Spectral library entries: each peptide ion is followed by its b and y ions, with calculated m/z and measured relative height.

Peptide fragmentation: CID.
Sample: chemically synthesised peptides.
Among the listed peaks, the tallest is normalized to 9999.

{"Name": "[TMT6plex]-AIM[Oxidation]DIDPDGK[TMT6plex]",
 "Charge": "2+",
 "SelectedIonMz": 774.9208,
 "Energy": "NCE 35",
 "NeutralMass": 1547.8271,
 "ions": [[301.21,286,"b1"],[376.28,571,"y1"],[414.29,571,"b2"],[433.30,5712,"y2"],[645.38,9999,"y4"],[676.35,1428,"b4"],[760.40,571,"y5"],[789.44,286,"b5"],[873.49,1428,"y6"],[904.46,7143,"b6"],[988.51,286,"y7"],[1116.54,2856,"b8"],[1135.55,286,"y8"]]}

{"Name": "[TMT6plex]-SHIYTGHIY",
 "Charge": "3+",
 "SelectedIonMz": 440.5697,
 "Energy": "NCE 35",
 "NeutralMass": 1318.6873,
 "ions": [[182.08,700,"y1"],[227.63,500,"b2++"],[284.18,1300,"b3++"],[295.17,1300,"y2"],[295.65,300,"y5++"],[317.20,100,"b1"],[365.71,900,"b4++"],[377.18,400,"y6++"],[416.23,200,"b5++"],[432.22,300,"y3"],[433.72,300,"y7++"],[454.26,5000,"b2"],[489.25,300,"y4"],[513.27,9999,"b7++"],[567.35,900,"b3"],[569.81,900,"b8++"],[590.29,1999,"y5"],[730.41,100,"b4"],[753.36,2400,"y6"],[831.46,100,"b5"],[866.44,100,"y7"],[888.48,500,"b6"]]}

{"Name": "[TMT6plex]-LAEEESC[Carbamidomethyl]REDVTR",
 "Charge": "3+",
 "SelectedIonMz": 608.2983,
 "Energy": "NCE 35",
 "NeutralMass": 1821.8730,
 "ions": [[175.12,300,"y1"],[276.17,300,"y2"],[343.25,500,"b1"],[375.24,3601,"y3"],[388.21,200,"y6++"],[414.29,800,"b2"],[468.22,300,"y7++"],[490.26,700,"y4"],[511.74,4699,"y8++"],[543.33,2300,"b3"],[576.26,4599,"y9++"],[619.30,500,"y5"],[640.78,2300,"y10++"],[667.32,600,"b9++"],[672.38,3100,"b4"],[705.30,400,"y11++"],[724.83,9999,"b10++"],[740.82,1400,"y12++"],[774.36,1999,"b11++"],[775.41,300,"y6"],[801.42,2900,"b5"],[824.89,2600,"b12++"],[888.45,500,"b6"],[1048.48,200,"b7"]]}

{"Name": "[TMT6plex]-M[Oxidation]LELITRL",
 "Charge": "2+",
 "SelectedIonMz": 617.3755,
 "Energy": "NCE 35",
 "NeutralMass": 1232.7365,
 "ions": [[288.20,323,"y2"],[372.73,1936,"y6++"],[377.21,1129,"b1"],[389.25,484,"y3"],[490.29,968,"b2"],[502.33,3386,"y4"],[551.83,9999,"b7++"],[732.42,1290,"b4"],[744.46,806,"y6"],[845.50,2258,"b5"],[857.55,1774,"y7"],[946.55,645,"b6"]]}

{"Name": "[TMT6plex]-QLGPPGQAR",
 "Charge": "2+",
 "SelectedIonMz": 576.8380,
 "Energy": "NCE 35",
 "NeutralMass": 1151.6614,
 "ions": [[175.12,1000,"y1"],[246.16,400,"y2"],[341.69,200,"y7++"],[358.23,8700,"b1"],[374.21,700,"y3"],[398.23,300,"y8++"],[431.24,800,"y4"],[471.31,5800,"b2"],[528.29,9999,"y5"],[625.34,7402,"y6"],[682.36,9999,"y7"],[722.44,500,"b5"],[779.46,1400,"b6"],[795.45,9599,"y8"],[907.52,2900,"b7"],[978.56,3701,"b8"]]}

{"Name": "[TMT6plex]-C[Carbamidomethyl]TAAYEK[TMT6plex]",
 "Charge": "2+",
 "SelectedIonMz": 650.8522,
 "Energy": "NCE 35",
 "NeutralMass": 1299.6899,
 "ions": [[376.28,3300,"y1"],[390.20,2199,"b1"],[456.26,200,"y6++"],[491.25,1700,"b2"],[505.32,1899,"y2"],[562.29,2199,"b3"],[633.32,9999,"b4"],[668.38,2400,"y3"],[739.42,2700,"y4"],[796.39,1600,"b5"],[810.46,2500,"y5"],[911.50,3100,"y6"],[925.43,2300,"b6"]]}

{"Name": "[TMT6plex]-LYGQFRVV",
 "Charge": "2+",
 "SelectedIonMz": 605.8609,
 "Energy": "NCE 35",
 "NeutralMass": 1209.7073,
 "ions": [[217.15,200,"y2"],[343.25,3000,"b1"],[373.26,200,"y3"],[497.79,9999,"b6++"],[506.32,3300,"b2"],[520.32,600,"y4"],[547.32,6899,"b7++"],[563.34,1000,"b3"],[648.38,400,"y5"],[691.40,4299,"b4"],[705.40,1899,"y6"],[838.47,1300,"b5"],[868.47,5898,"y7"]]}

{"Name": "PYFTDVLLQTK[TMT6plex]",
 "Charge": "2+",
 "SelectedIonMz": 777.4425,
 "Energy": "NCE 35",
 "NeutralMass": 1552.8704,
 "ions": [[376.28,6664,"y1"],[408.19,666,"b3"],[477.32,7997,"y2"],[509.24,1333,"b4"],[605.38,9999,"y3"],[624.27,3999,"b5"],[718.47,9330,"y4"],[723.33,3999,"b6"],[831.55,9330,"y5"],[836.42,5331,"b7"],[930.62,3332,"y6"],[949.50,5331,"b8"],[1045.65,1999,"y7"],[1077.56,3999,"b9"],[1146.69,1999,"y8"],[1178.61,3332,"b10"],[1293.76,1333,"y9"]]}

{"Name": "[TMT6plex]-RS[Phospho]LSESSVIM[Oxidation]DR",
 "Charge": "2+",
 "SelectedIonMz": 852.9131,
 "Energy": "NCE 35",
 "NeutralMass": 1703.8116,
 "ions": [[290.15,300,"y2"],[386.27,2700,"b1"],[437.18,100,"y3"],[520.24,200,"y9++"],[528.75,300,"b7++"],[550.27,1200,"y4"],[553.27,400,"b2"],[576.78,400,"y10++"],[649.33,1600,"y5"],[660.28,200,"y11++"],[666.35,700,"b3"],[708.34,400,"b10++"],[736.37,1600,"y6"],[753.39,700,"b4"],[765.86,2199,"b11++"],[823.40,9301,"y7"],[882.43,2500,"b5"],[952.44,1100,"y8"],[969.46,100,"b6"],[1039.47,2199,"y9"],[1056.49,300,"b7"],[1152.56,1800,"y10"],[1155.56,1200,"b8"],[1268.64,1300,"b9"],[1319.55,1700,"y11"],[1415.68,900,"b10"],[1530.71,9999,"b11"]]}

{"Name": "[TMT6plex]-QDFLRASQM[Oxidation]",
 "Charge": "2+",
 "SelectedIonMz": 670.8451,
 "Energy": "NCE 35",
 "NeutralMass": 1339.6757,
 "ions": [[358.23,909,"b1"],[445.26,1817,"b5++"],[473.26,9091,"b2"],[524.29,909,"b7++"],[588.32,9999,"b8++"],[620.32,909,"b3"],[733.41,909,"b4"],[868.43,5454,"y7"],[983.46,1817,"y8"]]}

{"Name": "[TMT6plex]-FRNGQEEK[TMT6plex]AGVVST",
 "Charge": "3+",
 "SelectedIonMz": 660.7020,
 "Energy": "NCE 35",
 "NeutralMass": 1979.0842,
 "ions": [[207.10,222,"y2"],[267.17,222,"b2++"],[324.19,445,"b3++"],[352.71,445,"b4++"],[377.24,222,"b1"],[416.73,445,"b5++"],[481.26,2444,"b6++"],[545.78,2222,"b7++"],[638.85,889,"y10++"],[704.40,222,"b4"],[724.41,1111,"b8++"],[759.93,2444,"b9++"],[788.44,4666,"b10++"],[802.43,889,"y13++"],[832.46,222,"b5"],[837.97,9999,"b11++"],[887.50,6000,"b12++"],[890.55,889,"y7"],[931.02,445,"b13++"],[961.51,222,"b6"],[1019.59,1111,"y8"],[1090.55,222,"b7"],[1333.72,222,"y11"]]}

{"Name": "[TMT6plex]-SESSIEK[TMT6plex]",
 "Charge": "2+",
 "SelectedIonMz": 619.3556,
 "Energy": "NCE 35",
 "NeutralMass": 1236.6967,
 "ions": [[317.20,1600,"b1"],[353.22,100,"y4++"],[376.28,9999,"y1"],[396.74,200,"y5++"],[446.24,6298,"b2"],[461.26,200,"y6++"],[505.32,5600,"y2"],[533.28,3300,"b3"],[705.43,4599,"y4"],[733.39,3798,"b5"],[792.47,7499,"y5"],[862.44,6098,"b6"],[921.51,2300,"y6"]]}